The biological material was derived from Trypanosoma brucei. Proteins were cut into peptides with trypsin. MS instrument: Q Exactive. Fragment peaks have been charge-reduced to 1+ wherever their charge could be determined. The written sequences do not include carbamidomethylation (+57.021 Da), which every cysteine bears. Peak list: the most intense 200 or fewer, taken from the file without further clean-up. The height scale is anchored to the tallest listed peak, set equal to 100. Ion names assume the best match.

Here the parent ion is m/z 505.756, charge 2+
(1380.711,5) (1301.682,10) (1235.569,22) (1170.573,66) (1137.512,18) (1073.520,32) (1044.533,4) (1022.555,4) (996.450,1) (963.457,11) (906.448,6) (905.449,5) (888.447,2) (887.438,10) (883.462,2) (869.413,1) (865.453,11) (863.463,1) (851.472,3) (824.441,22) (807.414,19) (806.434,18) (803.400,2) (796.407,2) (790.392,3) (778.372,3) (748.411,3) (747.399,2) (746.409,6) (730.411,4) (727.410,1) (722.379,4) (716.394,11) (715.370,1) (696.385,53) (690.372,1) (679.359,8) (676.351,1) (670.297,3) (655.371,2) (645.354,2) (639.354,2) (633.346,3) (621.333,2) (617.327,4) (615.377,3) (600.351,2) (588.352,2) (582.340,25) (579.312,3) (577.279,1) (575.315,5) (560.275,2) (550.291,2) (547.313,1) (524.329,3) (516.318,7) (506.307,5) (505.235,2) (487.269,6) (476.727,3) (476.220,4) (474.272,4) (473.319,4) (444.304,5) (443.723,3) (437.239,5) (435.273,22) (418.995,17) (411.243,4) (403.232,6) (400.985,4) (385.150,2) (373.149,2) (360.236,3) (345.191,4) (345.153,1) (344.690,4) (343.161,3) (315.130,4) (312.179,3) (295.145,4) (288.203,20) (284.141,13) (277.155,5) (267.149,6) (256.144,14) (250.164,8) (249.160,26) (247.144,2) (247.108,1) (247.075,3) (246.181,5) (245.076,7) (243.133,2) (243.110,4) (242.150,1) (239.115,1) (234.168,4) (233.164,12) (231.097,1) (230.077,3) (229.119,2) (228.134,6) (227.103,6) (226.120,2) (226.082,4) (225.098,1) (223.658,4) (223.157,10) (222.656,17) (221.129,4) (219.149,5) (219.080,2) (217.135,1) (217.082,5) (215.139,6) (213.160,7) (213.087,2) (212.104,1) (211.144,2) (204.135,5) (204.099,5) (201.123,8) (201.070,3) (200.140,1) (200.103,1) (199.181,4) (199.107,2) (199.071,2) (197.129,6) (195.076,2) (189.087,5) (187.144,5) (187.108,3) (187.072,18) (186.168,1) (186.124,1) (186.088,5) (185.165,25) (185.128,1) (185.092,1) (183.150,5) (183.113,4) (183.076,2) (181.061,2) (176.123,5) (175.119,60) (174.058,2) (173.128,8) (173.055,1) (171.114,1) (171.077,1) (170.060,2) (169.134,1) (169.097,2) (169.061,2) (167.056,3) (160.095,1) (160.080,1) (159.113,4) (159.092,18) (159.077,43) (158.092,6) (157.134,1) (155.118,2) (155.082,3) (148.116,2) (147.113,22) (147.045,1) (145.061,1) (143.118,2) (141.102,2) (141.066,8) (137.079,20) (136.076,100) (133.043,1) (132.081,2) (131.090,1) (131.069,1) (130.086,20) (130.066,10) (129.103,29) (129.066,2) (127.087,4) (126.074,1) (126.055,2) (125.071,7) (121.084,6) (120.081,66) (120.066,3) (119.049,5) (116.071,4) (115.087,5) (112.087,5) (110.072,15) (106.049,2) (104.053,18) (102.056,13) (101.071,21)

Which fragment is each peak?
imm(F) (120.081), y1 (175.119), y5 (696.385), a2 (159.077), y4 (582.340), y3 (435.273), y6 (824.441), imm(Q) (101.071), y2 (288.203), y6-NH3 (807.414), b2 (187.072), y5-NH3 (679.359), imm(F) isotope (121.084), y1-NH3 (158.092), imm(R-NH3) (112.087), y1 isotope (176.123), b3 (315.130), b2-H2O (169.061), a2 isotope (160.080)

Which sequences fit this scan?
{"DAQNFFLR": "secure, 99%"}

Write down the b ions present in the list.
b2 and b3.

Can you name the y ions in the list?
y1, y2, y3, y4, y5 and y6.

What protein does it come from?
WD repeat-containing protein 19 (Tb11.03.0880, Q387M5), residues 725 to 732.

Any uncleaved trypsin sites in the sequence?
No.